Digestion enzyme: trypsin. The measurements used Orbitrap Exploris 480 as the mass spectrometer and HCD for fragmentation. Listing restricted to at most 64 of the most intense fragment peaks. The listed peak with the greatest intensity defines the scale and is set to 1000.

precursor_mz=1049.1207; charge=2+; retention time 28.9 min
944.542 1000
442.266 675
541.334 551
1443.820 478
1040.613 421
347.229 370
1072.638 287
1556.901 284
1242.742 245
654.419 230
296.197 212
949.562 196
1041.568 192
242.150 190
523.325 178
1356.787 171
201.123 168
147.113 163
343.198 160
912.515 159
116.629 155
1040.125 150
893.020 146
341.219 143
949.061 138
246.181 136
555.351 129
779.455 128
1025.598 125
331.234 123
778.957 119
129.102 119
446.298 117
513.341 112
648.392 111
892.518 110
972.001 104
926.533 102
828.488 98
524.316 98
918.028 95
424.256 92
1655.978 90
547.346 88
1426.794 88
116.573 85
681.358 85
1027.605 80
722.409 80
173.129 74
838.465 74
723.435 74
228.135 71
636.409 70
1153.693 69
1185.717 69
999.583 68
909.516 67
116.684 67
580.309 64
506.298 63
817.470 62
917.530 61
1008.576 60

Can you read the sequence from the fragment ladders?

The neutral mass calculated from the precursor m/z 1049.1207 and charge 2+ is 2096.227 Da.

y-ion ladder, read starting at the C-terminus, from H2O plus a proton (19.018):
y1 147.113: +128.095 = K
y2 246.181: +99.068 = V
y3 347.229: +101.048 = T
y4 446.298: +99.069 = V
y5 547.346: +101.048 = T
y6 648.392: +101.046 = T
y(n) 944.542: +296.150 = a gap, left open
y(n) 1072.638: +128.096 = K
y(n) 1185.717: +113.079 = L/I
y(n) 1242.742: +57.025 = G
y(n) 1356.787: +114.045 = N
y(n) 1443.820: +87.033 = S
y(n) 1556.901: +113.081 = L/I
y(n) 1655.978: +99.077 = V
From the last y ion up to MH+: 441.26 = a gap, left open

From a start of one proton (1.007), the b ions read from the N-terminal end:
b2 201.123: +200.116 = maybe L/I + S, or T + V; order not shown
b4 442.266: +241.143 = maybe L/I + Q; order not shown
b5 541.334: +99.068 = V
b6 654.419: +113.085 = L/I
b(n) 912.515: +258.096 = possibly E + E
b(n) 1025.598: +113.083 = L/I
b(n) 1153.693: +128.095 = K

So far the sequence reads <gap 200.116><gap 241.143>VLSNGLK<gap 296.150>TTVTVK, with masses in place of the unread parts. Leu and Ile weigh the same, so both are written L.

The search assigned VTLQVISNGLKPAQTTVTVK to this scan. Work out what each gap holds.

200.116 Da is VT, whose residues add up to 200.116.
241.143 Da is LQ, whose residues add up to 241.143.
296.150 Da is PAQ, whose residues add up to 296.148.
Whole peptide: calculated 2096.221 Da, measured 2096.227.

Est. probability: 0.99
Annotated peaks:
m/z 147.113: y1
m/z 246.181: y2
m/z 347.229: y3
m/z 446.298: y4
m/z 547.346: y5
m/z 648.392: y6
m/z 944.542: y9
m/z 1072.638: y10
m/z 1185.717: y11
m/z 1242.742: y12
m/z 1356.787: y13
m/z 1443.820: y14
m/z 722.409: y14(2+)
m/z 1556.901: y15
m/z 778.957: y15(2+)
m/z 1655.978: y16
m/z 828.488: y16(2+)
m/z 892.518: y17(2+)
m/z 949.061: y18(2+)
m/z 999.583: y19(2+)
m/z 201.123: b2
m/z 442.266: b4
m/z 541.334: b5
m/z 654.419: b6
m/z 912.515: b9
m/z 1025.598: b10
m/z 1153.693: b11
m/z 926.533: b18(2+)
m/z 129.102: y1-H2O
m/z 1426.794: y14-NH3
m/z 296.197: b3-H2O
m/z 424.256: b4-H2O
m/z 523.325: b5-H2O
m/z 636.409: b6-H2O
m/z 723.435: b7-H2O
m/z 838.465: b8-NH3
m/z 1008.576: b10-NH3
m/z 817.470: b16-H2O(2+)
m/z 917.530: b18-H2O(2+)
m/z 173.129: a2
m/z 513.341: a5
m/z 1040.613: prec-NH3(2+)
m/z 228.135: internal QV
m/z 242.150: internal LQ
m/z 341.219: internal LQV
m/z 343.198: internal TLQ
m/z 779.455: y15(2+) iso1
m/z 893.020: y17(2+) iso1
m/z 918.028: b18-H2O(2+) iso1
m/z 949.562: y18(2+) iso1